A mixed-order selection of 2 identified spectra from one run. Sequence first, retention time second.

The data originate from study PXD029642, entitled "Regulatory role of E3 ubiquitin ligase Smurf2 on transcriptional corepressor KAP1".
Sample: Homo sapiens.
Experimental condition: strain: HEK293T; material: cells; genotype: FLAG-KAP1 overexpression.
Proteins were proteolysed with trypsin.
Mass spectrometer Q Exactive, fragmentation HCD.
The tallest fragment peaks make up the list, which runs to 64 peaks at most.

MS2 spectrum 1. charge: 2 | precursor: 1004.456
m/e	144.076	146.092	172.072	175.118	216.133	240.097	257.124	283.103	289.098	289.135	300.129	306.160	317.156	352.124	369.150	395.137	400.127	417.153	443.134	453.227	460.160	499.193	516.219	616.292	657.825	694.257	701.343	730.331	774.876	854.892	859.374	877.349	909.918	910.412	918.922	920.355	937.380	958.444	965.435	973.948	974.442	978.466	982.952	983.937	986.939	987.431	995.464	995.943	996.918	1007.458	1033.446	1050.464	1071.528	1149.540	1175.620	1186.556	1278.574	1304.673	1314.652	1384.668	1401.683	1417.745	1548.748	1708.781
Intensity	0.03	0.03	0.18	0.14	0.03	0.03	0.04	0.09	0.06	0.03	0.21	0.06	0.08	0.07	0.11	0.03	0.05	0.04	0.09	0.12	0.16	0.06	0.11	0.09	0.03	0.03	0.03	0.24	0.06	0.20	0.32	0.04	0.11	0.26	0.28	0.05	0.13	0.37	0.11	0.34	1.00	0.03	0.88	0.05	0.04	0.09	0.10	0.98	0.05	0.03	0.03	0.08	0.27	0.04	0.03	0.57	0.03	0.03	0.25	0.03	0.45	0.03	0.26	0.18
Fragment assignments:
m/z 144.08: a(1)
m/z 172.07: b(1)
m/z 175.12: y(1)
m/z 216.13: SK internal
m/z 283.10: b(2)-NH3
m/z 289.10: QC(cam) internal
m/z 289.14: y(2)-NH3
m/z 300.13: b(2)
m/z 306.16: y(2)
m/z 395.14: C(cam)FS internal
m/z 443.13: b(3)-NH3
m/z 453.23: y(3)
m/z 460.16: b(3)
m/z 616.29: y(4)
m/z 657.83: y(10)^2
m/z 694.26: b(5)
m/z 701.34: y(11)^2
m/z 730.33: y(5)
m/z 774.88: y(12)^2
m/z 854.89: y(13)^2
m/z 859.37: y(6)
m/z 909.92: y(14)-H2O^2
m/z 910.41: y(14)-NH3^2
m/z 918.92: y(14)^2
m/z 920.36: b(7)-NH3
m/z 937.38: b(7)
m/z 958.44: y(7)
m/z 995.94: precursor-NH3^2
m/z 1033.45: b(8)-NH3
m/z 1050.46: b(8)
m/z 1071.53: y(8)
m/z 1149.54: b(9)
m/z 1186.56: y(9)
m/z 1278.57: b(10)
m/z 1314.65: y(10)
m/z 1401.68: y(11)
m/z 1548.75: y(12)
m/z 1708.78: y(13)
Rank 1: (carb)-QQC(cam)FSKDIVENYFMR 85%
tR = 69.2 min

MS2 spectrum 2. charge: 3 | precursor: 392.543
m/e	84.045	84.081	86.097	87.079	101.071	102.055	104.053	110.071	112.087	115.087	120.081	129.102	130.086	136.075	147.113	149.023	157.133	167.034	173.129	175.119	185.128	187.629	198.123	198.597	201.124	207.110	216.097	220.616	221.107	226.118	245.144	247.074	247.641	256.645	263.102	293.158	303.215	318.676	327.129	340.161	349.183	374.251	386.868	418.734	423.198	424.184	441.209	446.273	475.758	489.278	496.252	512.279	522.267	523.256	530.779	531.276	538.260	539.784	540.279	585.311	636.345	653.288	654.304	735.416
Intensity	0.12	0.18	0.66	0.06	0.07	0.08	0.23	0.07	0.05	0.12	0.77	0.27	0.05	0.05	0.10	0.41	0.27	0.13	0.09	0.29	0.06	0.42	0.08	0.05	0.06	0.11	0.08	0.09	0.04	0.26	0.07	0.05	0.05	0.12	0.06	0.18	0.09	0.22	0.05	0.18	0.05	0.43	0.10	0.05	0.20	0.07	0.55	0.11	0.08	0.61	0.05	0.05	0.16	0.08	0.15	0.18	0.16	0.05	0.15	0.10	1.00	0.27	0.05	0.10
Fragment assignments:
m/z 84.05: Q-NH3 immonium
m/z 84.08: K-NH3 immonium
m/z 101.07: Q immonium
m/z 112.09: R-NH3 immonium
m/z 120.08: F immonium
m/z 173.13: TV-CO internal
m/z 175.12: y(1)
m/z 187.63: y(3)^2
m/z 198.12: a(2)
m/z 201.12: TV internal
m/z 216.10: NT internal
m/z 226.12: b(2)
m/z 245.14: y(4)^2
m/z 263.10: FD internal
m/z 303.22: y(2)
m/z 318.68: y(5)^2
m/z 340.16: b(3)
m/z 374.25: y(3)
m/z 386.87: precursor-NH3^3
m/z 418.73: y(7)^2
m/z 423.20: b(4)-H2O
m/z 424.18: b(4)-NH3
m/z 441.21: b(4)
m/z 475.76: y(8)^2
m/z 489.28: y(4)
m/z 512.28: a(5)
m/z 522.27: b(5)-H2O
m/z 523.26: b(5)-NH3
m/z 530.78: y(9)-H2O^2
m/z 531.28: y(9)-NH3^2
m/z 539.78: y(9)^2
m/z 540.28: b(5)
m/z 636.35: y(5)
m/z 735.42: y(6)
Rank 1: PQNTVFDAKR 99%
tR = 27.0 min